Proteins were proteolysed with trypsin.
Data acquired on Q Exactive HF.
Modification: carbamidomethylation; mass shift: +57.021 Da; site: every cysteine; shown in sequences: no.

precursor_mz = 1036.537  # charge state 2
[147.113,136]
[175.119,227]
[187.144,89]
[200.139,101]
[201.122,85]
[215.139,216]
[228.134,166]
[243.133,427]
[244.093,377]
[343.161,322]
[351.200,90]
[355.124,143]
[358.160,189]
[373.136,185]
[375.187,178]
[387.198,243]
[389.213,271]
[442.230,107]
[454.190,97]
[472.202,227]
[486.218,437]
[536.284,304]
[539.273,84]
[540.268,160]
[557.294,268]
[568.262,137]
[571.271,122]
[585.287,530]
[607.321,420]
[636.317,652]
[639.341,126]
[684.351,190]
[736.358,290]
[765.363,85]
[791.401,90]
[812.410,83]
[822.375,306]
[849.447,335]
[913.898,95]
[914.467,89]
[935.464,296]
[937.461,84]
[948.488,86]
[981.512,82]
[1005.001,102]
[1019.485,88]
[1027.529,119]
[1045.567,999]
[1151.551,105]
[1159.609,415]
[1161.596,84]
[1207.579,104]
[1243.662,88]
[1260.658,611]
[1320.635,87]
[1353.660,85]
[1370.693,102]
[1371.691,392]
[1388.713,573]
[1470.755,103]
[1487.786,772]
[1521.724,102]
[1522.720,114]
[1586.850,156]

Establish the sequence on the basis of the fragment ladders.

Precursor m/z = 1036.537, charge = 2+, neutral mass = 2071.059 Da.

y ions: C-terminus first, starting mass water plus a proton (19.018):
y1 147.113: +128.095 = K
y 389.213: +242.100 = a gap that may be N + Q (this step gives no order)
y 536.284: +147.071 = F
y 607.321: +71.037 = A
y 736.358: +129.037 = E
y 849.447: +113.089 = L/I
y 1045.567: +196.120 = a gap that may be P + V (this step gives no order)
y 1159.609: +114.042 = N
y 1260.658: +101.049 = T
y 1388.713: +128.055 = Q
y 1487.786: +99.073 = V
y 1586.850: +99.064 = V
Whole peptide (MH+) minus the last y ion: 485.22 = a stretch that the mass alone does not identify

b series read N-terminus first; origin at a proton (1.007):
b2 243.133: +242.126 = a gap that may be E + L/I, or K + N (this step gives no order)
b3 358.160: +115.027 = D
b4 486.218: +128.058 = Q
b5 585.287: +99.069 = V
b6 684.351: +99.064 = V
b7 812.410: +128.059 = Q

Result: {242.126}DQVVQTN{196.120}LEAF{242.100}K, incomplete where a mass is shown. Read L as L or I.

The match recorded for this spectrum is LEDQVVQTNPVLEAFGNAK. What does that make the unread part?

242.126 = LE (calculated 242.127)
196.120 = PV (calculated 196.121)
242.100 = GNA (calculated 242.102)
Calculated mass 2071.059 Da; observed 2071.059 Da.

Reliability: very strong
Fragment ions: y1 at 147.11, y2-H2O at 200.14, y2-NH3 at 201.12, a2 at 215.14, int(QV) at 228.13, b2 at 243.13, int(DQ) at 244.09, int(DQV) at 343.16, int(EDQ-H2O) at 355.12, b3 at 358.16, int(EDQ) at 373.14, y4 at 389.21, int(DQVV) at 442.23, int(EDQV) at 472.20, b4 at 486.22, y5 at 536.28, a5 at 557.29, b5-NH3 at 568.26, b5 at 585.29, y6 at 607.32, b6 at 684.35, y7 at 736.36, b7 at 812.41, y8 at 849.45, p-H2O++ at 1027.53, y10 at 1045.57, y11 at 1159.61, y12 at 1260.66, y13-H2O at 1370.69, y13-NH3 at 1371.69, y13 at 1388.71, y14-NH3 at 1470.76, y14 at 1487.79, y15 at 1586.85